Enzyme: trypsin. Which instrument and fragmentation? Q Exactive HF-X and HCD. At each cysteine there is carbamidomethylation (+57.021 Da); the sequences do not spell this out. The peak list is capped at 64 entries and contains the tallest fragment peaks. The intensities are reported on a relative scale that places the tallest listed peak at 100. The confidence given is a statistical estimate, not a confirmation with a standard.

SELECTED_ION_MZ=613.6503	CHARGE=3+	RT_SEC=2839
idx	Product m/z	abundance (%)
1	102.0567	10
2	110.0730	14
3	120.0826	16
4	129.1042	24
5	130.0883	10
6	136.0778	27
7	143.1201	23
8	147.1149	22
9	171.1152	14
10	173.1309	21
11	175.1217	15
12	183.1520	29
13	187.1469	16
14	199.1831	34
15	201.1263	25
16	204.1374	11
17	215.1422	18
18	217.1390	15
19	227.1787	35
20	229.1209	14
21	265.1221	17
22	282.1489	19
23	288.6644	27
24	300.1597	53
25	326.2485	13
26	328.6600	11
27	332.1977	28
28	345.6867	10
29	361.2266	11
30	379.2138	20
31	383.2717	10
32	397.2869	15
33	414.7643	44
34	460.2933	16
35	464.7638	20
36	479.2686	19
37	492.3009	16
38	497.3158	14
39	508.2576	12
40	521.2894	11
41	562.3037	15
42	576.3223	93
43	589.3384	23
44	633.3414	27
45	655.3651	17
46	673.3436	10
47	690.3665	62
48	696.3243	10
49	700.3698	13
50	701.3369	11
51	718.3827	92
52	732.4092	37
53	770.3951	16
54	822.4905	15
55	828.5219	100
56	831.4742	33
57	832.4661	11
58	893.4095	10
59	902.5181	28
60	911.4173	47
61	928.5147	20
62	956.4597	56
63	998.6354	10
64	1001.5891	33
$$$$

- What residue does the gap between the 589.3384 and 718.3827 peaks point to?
  The spacing comes out at 129.0443. That corresponds to glutamate (E), residue mass 129.0426.

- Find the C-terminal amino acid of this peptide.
  Arginine (R).

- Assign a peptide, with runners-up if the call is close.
  AADHIGMTNPIEEVSVR
Assignment confidence: 99%

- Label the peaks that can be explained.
    102.0567 Imm-E
  110.0730 Imm-H
  175.1217 y(1)+
  361.2266 y(3)+
  460.2933 y(4)+
  464.7638 y(8)++
  508.2576 b(5)+
  589.3384 y(5)+
  696.3243 b(7)+
  700.3698 y(6)-H2O+
  718.3827 y(6)+
  831.4742 y(7)+
  893.4095 b(9)-H2O+
  911.4173 b(9)+
  928.5147 y(8)+
Likely co-fragmented peptide: IIVAVVASNVSR (2+, m/z 614.38): b(2)+ 227.1787, b(3)+ 326.2485, b(4)+ 397.2869, y(5)+ 562.3037, y(6)+ 633.3414, y(7)+ 732.4092, y(9)+ 902.5181, y(10)+ 1001.5891